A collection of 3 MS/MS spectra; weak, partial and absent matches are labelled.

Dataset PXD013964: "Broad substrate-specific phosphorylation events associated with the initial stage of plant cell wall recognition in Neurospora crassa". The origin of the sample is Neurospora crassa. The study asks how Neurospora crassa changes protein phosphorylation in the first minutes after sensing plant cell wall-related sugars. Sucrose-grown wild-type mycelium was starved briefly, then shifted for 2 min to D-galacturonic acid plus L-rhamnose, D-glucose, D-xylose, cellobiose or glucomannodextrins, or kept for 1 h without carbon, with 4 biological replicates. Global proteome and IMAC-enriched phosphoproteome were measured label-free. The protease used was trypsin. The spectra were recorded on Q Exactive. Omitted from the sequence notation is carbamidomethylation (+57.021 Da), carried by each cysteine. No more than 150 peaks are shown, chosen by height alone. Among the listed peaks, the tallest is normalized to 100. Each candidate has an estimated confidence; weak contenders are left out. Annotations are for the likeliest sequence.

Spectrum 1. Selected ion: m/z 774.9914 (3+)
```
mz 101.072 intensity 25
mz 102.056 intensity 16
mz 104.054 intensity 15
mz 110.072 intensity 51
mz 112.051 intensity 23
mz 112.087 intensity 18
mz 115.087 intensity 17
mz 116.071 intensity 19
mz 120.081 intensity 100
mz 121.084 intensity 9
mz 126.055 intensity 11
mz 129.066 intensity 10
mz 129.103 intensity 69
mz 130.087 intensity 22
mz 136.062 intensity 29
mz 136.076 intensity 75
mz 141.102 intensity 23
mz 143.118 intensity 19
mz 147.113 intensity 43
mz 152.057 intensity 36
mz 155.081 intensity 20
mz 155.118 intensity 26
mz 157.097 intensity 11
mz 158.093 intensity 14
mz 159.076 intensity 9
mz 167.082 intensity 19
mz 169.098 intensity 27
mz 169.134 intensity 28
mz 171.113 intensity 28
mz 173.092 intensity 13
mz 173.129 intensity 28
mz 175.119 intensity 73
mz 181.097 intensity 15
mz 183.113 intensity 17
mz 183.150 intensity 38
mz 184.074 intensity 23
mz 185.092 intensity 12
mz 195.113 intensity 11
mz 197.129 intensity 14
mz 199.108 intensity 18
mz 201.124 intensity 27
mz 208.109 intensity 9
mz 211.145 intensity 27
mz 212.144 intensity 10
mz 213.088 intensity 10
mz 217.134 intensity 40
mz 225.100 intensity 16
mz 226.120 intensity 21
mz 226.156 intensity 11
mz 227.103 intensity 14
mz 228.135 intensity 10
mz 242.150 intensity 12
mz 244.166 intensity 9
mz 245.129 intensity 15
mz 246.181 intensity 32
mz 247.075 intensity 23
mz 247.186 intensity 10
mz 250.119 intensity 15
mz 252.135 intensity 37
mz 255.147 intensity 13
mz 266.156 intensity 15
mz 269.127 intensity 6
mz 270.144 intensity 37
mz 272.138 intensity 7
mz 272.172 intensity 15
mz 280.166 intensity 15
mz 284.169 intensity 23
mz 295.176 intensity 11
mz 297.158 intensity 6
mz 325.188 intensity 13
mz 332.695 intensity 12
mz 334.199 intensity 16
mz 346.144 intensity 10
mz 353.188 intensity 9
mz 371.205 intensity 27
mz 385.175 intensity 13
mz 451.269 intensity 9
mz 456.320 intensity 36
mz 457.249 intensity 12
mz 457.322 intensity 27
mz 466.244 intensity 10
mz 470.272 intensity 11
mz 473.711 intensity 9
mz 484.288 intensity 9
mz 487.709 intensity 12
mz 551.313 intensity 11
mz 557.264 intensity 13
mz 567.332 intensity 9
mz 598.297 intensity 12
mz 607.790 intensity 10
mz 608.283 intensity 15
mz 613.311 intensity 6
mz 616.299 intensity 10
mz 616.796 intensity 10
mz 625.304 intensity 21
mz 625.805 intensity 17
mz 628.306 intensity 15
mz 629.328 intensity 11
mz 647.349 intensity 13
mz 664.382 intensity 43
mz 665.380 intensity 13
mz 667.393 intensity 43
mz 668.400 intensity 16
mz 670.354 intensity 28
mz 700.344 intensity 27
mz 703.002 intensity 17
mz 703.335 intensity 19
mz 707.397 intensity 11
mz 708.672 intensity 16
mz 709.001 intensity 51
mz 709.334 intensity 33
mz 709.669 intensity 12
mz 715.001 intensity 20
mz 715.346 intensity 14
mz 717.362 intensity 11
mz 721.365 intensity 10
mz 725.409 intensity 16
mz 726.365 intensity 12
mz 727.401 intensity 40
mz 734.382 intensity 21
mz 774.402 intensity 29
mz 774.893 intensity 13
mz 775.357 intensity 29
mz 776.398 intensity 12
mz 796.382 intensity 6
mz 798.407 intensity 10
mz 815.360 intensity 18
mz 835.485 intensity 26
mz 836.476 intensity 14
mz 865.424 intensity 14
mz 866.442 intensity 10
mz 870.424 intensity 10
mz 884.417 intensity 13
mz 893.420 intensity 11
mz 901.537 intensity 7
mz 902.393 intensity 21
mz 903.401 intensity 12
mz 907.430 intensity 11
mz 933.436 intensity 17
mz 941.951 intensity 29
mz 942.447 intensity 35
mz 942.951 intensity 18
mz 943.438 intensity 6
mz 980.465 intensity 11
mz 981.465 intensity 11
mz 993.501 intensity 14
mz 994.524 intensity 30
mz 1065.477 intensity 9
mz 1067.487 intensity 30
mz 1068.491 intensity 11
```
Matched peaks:
  101.072 imm. Q
  112.087 imm. R-NH3
  120.081 imm. F
  121.084 imm. F iso1
  136.076 imm. Y
  158.093 y1-NH3+
  175.119 y1+
  217.134 a2+
  245.129 b2+
  466.244 y4+
  613.311 y5+
  700.344 y6+
  815.360 y7+
  902.393 y8+
  903.401 y8+ iso1
  1065.477 y9+
Likeliest peptide: FPPS[Phospho]RQAS[Phospho]INYSDSFSGFR (prob. 55%) / FPPSRQAS[Phospho]INY[Phospho]SDSFSGFR (prob. 15%) / FPPS[Phospho]RQASINY[Phospho]SDSFSGFR (prob. 10%) / FPPSRQAS[Phospho]INYS[Phospho]DSFSGFR (prob. 5%)
Source protein: Transcription factor TamA (NCU05994, V5IKT2)
Position in protein: 23-41

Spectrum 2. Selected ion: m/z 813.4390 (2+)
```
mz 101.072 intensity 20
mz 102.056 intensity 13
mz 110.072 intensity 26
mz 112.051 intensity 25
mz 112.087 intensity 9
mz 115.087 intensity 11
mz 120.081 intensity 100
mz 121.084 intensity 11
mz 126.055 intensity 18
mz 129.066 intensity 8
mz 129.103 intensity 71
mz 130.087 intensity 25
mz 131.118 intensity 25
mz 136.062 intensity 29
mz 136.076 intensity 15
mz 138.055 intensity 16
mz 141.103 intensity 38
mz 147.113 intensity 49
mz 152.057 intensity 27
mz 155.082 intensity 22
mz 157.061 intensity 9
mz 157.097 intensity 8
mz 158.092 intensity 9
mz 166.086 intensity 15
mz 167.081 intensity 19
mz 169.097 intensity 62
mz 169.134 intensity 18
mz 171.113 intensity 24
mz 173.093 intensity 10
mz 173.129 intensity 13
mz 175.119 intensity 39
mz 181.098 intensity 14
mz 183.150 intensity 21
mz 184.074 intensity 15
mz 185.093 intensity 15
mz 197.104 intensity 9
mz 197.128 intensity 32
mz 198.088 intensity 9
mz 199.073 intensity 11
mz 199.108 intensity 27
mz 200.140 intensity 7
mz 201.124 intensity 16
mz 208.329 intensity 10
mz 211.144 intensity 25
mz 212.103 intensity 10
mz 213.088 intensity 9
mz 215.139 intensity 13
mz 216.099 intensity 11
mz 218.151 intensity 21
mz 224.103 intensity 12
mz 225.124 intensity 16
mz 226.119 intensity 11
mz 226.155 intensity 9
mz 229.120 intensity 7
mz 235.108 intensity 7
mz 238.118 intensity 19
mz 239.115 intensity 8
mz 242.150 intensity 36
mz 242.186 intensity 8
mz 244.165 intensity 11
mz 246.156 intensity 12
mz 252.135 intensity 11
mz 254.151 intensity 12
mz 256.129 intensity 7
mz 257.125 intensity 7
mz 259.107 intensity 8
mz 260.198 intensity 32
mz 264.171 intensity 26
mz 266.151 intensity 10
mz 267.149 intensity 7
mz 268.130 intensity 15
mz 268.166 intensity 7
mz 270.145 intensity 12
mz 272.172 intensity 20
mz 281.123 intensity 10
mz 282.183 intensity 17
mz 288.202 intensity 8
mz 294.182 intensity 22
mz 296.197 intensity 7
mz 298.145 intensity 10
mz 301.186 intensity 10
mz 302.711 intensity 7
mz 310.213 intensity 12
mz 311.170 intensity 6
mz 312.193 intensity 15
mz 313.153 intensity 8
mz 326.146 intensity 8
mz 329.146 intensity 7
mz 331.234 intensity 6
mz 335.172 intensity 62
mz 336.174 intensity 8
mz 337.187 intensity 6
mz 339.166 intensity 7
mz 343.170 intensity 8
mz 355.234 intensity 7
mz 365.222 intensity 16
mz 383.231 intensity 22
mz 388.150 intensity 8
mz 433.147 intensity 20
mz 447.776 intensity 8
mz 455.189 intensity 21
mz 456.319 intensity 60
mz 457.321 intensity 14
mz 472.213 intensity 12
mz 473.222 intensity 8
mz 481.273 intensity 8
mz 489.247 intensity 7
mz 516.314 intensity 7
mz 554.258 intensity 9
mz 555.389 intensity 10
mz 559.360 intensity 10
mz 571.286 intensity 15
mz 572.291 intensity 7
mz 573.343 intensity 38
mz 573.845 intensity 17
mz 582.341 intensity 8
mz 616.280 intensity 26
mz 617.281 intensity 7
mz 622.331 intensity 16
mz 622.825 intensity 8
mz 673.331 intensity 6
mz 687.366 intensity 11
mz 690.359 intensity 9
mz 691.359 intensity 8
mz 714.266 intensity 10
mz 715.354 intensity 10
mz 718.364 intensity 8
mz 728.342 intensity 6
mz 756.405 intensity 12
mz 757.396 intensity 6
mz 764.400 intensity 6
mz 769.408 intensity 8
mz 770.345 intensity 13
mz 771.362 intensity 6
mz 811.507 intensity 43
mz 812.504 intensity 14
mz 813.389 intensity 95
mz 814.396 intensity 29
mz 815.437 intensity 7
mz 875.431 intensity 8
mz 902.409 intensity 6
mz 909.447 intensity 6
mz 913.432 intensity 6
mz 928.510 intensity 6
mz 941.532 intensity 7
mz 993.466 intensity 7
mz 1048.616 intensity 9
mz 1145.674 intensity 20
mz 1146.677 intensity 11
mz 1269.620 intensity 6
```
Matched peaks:
  129.103 y1-H2O+
  130.087 y1-NH3+
  141.103 a2+
  147.113 y1+
  169.097 b2+
  200.140 y2-H2O+
  201.124 y2-NH3+
  218.151 y2+
  252.135 PPG internal
  264.171 b3-H2O+
  282.183 b3+
  294.182 PLT-H2O internal
  296.197 PVV internal
  312.193 PLT internal
  331.234 y3+
  355.234 a4+
  365.222 b4-H2O+
  383.231 b4+
  433.147 PPGT[Phospho] internal
  447.776 y9-H3PO4++
  516.314 y5+
  573.343 y12-H3PO4++
  573.845 y12-H3PO4++ iso1
  622.331 y12++
  769.408 y15-NH3++
  811.507 y8+
  812.504 y8+ iso1
  1048.616 y11-H3PO4+
  1145.674 y12-H3PO4+
  1146.677 y12-H3PO4+ iso1
Likeliest peptide: APLTPPGT[Phospho]PVVNALAK (prob. 90%)
PTMs: phosphorylation on T8
Cleavages seen: 8 of 15
Source protein: inositol-3-phosphate synthase (inl, Q1K6Y9)
Position in protein: 494-509

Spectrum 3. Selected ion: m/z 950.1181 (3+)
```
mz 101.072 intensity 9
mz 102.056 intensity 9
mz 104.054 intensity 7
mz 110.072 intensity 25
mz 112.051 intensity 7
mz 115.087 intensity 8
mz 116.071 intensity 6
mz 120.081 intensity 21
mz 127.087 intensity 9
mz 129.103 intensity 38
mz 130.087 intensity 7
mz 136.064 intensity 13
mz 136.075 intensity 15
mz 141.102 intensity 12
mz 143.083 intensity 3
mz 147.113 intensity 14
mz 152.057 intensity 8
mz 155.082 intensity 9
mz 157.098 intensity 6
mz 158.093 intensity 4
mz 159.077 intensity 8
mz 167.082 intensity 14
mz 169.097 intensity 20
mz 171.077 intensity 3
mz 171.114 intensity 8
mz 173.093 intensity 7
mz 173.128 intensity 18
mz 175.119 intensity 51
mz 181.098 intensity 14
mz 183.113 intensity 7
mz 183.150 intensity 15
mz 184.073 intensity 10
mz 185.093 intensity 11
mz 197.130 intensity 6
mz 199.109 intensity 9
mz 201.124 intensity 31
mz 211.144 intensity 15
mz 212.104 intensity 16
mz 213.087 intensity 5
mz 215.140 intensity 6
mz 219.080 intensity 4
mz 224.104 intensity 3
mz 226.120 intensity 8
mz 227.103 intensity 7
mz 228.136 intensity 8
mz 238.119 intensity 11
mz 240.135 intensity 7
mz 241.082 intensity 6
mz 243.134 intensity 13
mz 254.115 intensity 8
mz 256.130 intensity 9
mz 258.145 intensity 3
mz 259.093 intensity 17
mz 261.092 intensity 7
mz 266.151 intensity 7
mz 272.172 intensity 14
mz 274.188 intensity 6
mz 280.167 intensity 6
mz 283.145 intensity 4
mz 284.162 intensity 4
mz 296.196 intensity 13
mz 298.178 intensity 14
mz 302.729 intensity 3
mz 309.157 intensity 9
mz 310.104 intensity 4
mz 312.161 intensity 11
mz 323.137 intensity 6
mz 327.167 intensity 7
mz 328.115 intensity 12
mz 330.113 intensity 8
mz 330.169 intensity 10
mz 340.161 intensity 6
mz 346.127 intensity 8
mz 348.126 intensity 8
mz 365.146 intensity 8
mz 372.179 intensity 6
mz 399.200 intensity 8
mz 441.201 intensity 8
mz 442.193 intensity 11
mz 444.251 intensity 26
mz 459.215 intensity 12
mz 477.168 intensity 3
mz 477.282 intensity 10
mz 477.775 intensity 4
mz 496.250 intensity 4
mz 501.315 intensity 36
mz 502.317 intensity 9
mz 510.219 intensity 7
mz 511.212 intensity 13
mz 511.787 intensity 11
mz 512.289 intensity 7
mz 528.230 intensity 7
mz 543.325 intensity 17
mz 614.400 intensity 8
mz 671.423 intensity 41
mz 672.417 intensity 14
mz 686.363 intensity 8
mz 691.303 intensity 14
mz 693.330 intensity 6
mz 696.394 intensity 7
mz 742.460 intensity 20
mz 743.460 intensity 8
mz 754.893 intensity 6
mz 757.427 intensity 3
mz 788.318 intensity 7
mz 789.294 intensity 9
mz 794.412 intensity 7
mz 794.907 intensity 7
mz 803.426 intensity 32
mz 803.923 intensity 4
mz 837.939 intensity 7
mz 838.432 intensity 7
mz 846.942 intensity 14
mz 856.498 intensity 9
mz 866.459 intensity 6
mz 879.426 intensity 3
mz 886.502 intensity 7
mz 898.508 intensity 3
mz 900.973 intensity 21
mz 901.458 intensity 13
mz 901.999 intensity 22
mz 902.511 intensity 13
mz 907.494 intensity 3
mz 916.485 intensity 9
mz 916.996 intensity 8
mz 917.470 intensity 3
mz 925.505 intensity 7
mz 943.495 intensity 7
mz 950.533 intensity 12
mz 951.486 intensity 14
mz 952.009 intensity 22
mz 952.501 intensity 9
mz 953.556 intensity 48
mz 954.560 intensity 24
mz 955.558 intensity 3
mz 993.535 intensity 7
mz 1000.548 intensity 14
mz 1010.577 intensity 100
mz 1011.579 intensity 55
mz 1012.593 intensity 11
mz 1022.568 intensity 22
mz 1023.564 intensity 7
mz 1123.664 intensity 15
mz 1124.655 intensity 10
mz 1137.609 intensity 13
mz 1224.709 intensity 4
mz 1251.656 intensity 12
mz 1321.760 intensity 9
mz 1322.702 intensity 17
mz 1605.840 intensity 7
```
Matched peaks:
  102.056 imm. E
  104.054 imm. M
  158.093 y1-NH3+
  173.128 a2+
  175.119 y1+
  183.113 b2-H2O+
  201.124 b2+
  228.136 GLG internal
  238.119 PAS-H2O internal
  256.130 PAS internal
  274.188 y2+
  296.196 b3-H2O+
  327.167 PASA internal
  328.115 EES-H2O internal
  330.113 ESM-H2O internal
  330.169 SIE internal
  340.161 GPNA internal
  346.127 EES internal
  348.126 ESM internal
  372.179 IEE internal
  442.193 PASAD internal
  477.168 EESM internal
  477.282 y10++
  501.315 y5+
  502.317 y5+ iso1
  614.400 y6+
  671.423 y7+
  742.460 y8+
  743.460 y8+ iso1
  856.498 y9+
  916.485 y20-H3PO4++
  917.470 p-H3PO4+++
  953.556 y10+
  954.560 y10+ iso1
  955.558 y10+ iso2
  1010.577 y11+
  1011.579 y11+ iso1
  1123.664 y12+
  1224.709 y13+
  1321.760 y14+
Likeliest peptide: ISIEESMEPASADS[Phospho]PTLGPNAGLGGLVR (prob. 60%) / ISIEES[Phospho]MEPASADSPTLGPNAGLGGLVR (prob. 20%) / ISIEESMEPAS[Phospho]ADSPTLGPNAGLGGLVR (prob. 10%) / something else (prob. 10%)
Source protein: Uncharacterized protein (NCU05575, Q7S6Y8)
Position in protein: 549-576